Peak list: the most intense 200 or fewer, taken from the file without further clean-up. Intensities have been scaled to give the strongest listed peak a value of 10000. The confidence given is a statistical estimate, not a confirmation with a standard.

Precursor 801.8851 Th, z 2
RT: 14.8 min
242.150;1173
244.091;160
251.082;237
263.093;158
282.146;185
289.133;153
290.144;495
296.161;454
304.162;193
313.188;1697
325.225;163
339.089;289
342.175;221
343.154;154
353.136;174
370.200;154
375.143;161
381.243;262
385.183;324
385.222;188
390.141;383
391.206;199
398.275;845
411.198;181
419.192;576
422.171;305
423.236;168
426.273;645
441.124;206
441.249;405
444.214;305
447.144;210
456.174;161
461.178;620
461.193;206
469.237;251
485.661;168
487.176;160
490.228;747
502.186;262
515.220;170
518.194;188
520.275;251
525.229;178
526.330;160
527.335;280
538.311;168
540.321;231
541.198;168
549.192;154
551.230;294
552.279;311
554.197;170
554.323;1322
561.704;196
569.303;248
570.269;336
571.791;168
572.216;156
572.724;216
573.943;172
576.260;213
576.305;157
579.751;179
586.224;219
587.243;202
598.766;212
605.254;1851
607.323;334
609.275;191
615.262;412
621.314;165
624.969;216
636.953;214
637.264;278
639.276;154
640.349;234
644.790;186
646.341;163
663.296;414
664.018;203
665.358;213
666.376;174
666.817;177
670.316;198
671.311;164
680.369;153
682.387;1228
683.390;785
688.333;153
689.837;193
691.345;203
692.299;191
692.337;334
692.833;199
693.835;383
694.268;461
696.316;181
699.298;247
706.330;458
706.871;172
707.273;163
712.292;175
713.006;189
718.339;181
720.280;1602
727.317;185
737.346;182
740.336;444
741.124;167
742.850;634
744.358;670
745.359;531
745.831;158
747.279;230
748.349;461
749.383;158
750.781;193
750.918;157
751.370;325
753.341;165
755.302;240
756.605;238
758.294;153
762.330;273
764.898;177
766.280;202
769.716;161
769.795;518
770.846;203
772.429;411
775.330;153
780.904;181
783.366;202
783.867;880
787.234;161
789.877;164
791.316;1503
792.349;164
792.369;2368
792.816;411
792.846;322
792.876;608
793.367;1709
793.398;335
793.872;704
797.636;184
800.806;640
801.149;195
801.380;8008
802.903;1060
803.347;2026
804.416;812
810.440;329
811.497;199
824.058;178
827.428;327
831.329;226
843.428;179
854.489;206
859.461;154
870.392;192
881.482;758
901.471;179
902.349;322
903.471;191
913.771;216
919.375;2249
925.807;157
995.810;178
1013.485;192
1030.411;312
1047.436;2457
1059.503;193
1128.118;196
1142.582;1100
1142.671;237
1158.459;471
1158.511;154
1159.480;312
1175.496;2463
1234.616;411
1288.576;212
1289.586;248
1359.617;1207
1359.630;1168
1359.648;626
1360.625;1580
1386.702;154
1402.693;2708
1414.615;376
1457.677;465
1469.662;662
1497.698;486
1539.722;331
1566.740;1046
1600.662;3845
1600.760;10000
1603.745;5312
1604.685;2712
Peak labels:
m/z 772.429: y8
m/z 901.471: y9 +E
m/z 1142.582: y12 +PGS
m/z 571.791: y12++
m/z 607.323: y13++ +A
m/z 751.370: y15++ +C[+57.0215]Q
m/z 390.141: b3 +TC[+57.0215]Q
m/z 461.178: b4 +A
m/z 615.262: b6 +PG
m/z 831.329: b8 +SE
m/z 742.850: y15-NH3++
m/z 541.198: b5-NH3
Interpretation: TC[+57.0215]QAPGSEPTGAASLR
Est. probability: 90%
Formula: C64H107N21O25S
Monoisotopic mass: 1601.7468 Da
Precursor error: +5.5 ppm
Matched intensity: 4%
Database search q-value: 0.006
From protein: Fanconi anemia core complex-associated protein 100 (Faap100, A2ACJ2)
Protein positions: 680-695
Taxon: Mus musculus

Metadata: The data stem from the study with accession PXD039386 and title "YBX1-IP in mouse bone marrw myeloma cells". The specimen is from Mus musculus. Experimental condition: material: bone marrow myeloma cells; treatment: immunoprecipitation with anti-YBX1 antibody; extract: YBX1 immunoprecipitate, in-gel trypsin digest. Peptides were generated by digestion with trypsin. These are CID spectra acquired on Q Exactive HF.